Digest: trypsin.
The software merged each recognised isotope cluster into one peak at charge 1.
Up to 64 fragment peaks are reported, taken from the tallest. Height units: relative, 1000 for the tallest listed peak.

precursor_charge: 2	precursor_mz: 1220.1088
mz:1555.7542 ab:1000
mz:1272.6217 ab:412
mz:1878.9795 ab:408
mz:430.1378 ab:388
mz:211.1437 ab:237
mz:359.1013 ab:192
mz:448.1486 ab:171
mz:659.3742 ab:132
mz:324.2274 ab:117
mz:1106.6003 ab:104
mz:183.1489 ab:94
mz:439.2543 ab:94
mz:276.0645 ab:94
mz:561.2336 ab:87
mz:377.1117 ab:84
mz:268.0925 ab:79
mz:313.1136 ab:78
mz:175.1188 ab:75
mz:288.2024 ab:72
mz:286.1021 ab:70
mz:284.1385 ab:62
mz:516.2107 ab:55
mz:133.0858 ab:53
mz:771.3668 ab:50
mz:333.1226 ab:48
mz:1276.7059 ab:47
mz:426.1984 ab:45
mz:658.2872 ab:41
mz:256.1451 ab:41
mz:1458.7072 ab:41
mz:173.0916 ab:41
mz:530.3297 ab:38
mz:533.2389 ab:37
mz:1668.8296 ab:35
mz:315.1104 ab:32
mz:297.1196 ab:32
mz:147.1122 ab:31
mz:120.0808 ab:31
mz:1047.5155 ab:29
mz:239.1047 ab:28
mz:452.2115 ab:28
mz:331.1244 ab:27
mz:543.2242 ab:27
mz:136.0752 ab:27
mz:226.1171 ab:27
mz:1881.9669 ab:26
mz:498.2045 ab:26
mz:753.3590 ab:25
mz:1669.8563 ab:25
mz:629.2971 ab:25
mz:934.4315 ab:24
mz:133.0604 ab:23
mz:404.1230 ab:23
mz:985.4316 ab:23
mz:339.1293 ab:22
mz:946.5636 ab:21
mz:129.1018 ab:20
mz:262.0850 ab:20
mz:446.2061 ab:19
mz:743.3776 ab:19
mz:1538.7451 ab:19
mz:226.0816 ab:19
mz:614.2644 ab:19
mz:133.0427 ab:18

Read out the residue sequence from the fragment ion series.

Precursor m/z 1220.1088, charge 2+, neutral mass 2438.203 Da.

The y ladder begins at 19.018 (water plus a proton) and is read from the C-terminus:
y1 175.1188: +156.1010 = R
y2 288.2024: +113.0836 = L/I
y4 530.3297: +242.1273 = a mass that would fit E + L/I, or K + N
y5 659.3742: +129.0445 = E
y7 934.4315: +275.0573 = a mass that would fit C(+57.02) + D
y8 1047.5155: +113.0840 = L/I
y10 1272.6217: +225.1062 = a mass that would fit P + Q
y11 1458.7072: +186.0855 = W
y12 1555.7542: +97.0470 = P
y13 1668.8296: +113.0754 = L/I
y15 1878.9795: +210.1499 = a mass that would fit L/I + P
Last y -> MH+ (whole peptide): 560.23 = unidentified residues

Take a proton (1.007) as the start and read the b series from the N-terminus:
b2 276.0645: +275.0572 = a mass that would fit C(+57.02) + D
b3 377.1117: +101.0472 = T
b4 448.1486: +71.0369 = A
b5 561.2336: +113.0850 = L/I
b6 658.2872: +97.0536 = P
b7 771.3668: +113.0796 = L/I

Result: [275.0572 Da]TALPLLPW[225.1062 Da]L[275.0573 Da]E[242.1273 Da]LR, incomplete where a mass is shown. L = Leu or Ile.

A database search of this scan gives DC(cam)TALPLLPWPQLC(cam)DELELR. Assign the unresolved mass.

Gap 275.0572 -> DC(cam) (275.058)
Gap 225.1062 -> PQ (225.111)
Gap 275.0573 -> C(cam)D (275.058)
Gap 242.1273 -> LE (242.127)
Peptide mass: 2438.197 Da (calculated).

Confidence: 99%
Annotated peaks:
133.0427,imm(C(cam))
173.0916,int(TA)
175.1188,y1
183.1489,int(LP-CO)
211.1437,int(LP)
226.1171,int(PQ)
256.1451,int(PW-CO)
262.0850,int(C(cam)T)
276.0645,b2
284.1385,int(PW)
288.2024,y2
315.1104,int(C(cam)TA-H2O)
324.2274,int(LPL)
333.1226,int(C(cam)TA)
359.1013,b3-H2O
377.1117,b3
430.1378,b4-H2O
446.2061,int(C(cam)TAL)
448.1486,b4
530.3297,y4
533.2389,a5
543.2242,b5-H2O
561.2336,b5
658.2872,b6
659.3742,y5
743.3776,a7
753.3590,b7-H2O
771.3668,b7
934.4315,y7
1047.5155,y8
1272.6217,y10
1458.7072,y11
1538.7451,y12-NH3
1555.7542,y12
1668.8296,y13
1878.9795,y15